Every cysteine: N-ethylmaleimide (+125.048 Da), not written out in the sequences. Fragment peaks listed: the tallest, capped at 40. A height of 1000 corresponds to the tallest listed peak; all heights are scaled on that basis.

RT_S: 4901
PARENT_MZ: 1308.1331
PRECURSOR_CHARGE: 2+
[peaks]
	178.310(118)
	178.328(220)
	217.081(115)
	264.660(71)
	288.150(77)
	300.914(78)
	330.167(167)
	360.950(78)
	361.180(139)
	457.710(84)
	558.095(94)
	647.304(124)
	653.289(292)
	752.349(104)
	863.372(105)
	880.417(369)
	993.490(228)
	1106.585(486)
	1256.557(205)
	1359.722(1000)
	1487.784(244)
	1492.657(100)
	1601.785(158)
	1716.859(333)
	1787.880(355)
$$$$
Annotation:
- y3, 361.180
- y5, 653.289
- y6, 752.349
- y7, 880.417
- y8, 993.490
- y9, 1106.585
- y12, 1359.722
- y13, 1487.784
- y15, 1716.859
- y16, 1787.880
- b2, 217.081
- b3, 330.167
- b11, 1256.557
- b6-H2O, 647.304
- b14-NH3, 1492.657
Candidate peptides:
* SEIFSTYADNQPGVLIQVYEGER	almost certain
Mods: none | Molecular formula: C116H175N29O40 | Theoretical neutral mass: 2614.2551 Da | Intensity explained: 80% | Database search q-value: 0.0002 | Residues the ladder does not order: S1-E2, F4-Y7, D9-N10, P12-V14, Y19-E20, G21-R23

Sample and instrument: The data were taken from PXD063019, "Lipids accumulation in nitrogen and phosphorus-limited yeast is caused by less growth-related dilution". Species in the dataset: Yarrowia lipolytica and Rhodotorula toruloides. Sample details: strain: IFO0880; material: cells; method: label-free data-dependent acquisition, Orbitrap Fusion Lumos. Digest: trypsin. The experiment used HCD for fragmentation.